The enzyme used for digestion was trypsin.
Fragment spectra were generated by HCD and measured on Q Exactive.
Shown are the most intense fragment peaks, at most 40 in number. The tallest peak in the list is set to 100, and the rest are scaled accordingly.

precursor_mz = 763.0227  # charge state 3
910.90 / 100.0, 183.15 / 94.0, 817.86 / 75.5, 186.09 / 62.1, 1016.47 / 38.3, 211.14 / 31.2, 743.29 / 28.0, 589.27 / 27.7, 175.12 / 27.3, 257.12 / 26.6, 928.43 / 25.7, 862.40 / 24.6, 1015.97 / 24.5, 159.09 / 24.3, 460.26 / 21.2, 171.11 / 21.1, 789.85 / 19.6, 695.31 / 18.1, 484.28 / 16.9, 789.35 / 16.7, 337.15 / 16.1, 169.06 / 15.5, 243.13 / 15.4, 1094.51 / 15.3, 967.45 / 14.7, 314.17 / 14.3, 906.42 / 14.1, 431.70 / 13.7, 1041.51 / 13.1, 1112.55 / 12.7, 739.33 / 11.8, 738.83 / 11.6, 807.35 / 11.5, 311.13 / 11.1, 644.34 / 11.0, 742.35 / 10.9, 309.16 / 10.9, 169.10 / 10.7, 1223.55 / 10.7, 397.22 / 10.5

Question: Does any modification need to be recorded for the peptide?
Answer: No.

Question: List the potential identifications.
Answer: ANAPIWGTSPDSIDASEDRER, very high

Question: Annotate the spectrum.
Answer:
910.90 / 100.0 y16++, 183.15 / 94.0 internal PI-CO, 817.86 / 75.5 y15++, 186.09 / 62.1 b2, 1016.47 / 38.3 y18++ 13C, 211.14 / 31.2 internal PI, 743.29 / 28.0 none, 589.27 / 27.7 y10++, 175.12 / 27.3 y1, 257.12 / 26.6 b3, 928.43 / 25.7 none, 862.40 / 24.6 y7, 1015.97 / 24.5 y18++, 159.09 / 24.3 W immonium, 460.26 / 21.2 y3, 171.11 / 21.1 none, 789.85 / 19.6 y14++ 13C, 695.31 / 18.1 y12++, 484.28 / 16.9 none, 789.35 / 16.7 y14++, 337.15 / 16.1 b4-NH3, 169.06 / 15.5 b2-NH3, 243.13 / 15.4 none, 1094.51 / 15.3 none, 967.45 / 14.7 y17++, 314.17 / 14.3 none, 906.42 / 14.1 none, 431.70 / 13.7 y7++, 1041.51 / 13.1 none, 1112.55 / 12.7 none, 739.33 / 11.8 y13++ 13C, 738.83 / 11.6 y13++, 807.35 / 11.5 none, 311.13 / 11.1 none, 644.34 / 11.0 none, 742.35 / 10.9 none, 309.16 / 10.9 none, 169.10 / 10.7 internal AP, 1223.55 / 10.7 none, 397.22 / 10.5 internal PIW

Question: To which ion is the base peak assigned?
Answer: Ion: y16++. m/z: 910.90. Corresponds to the last 16 residues (WGTSPDSIDASEDRER), charge 2+.

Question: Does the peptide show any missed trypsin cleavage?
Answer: 1: after R19.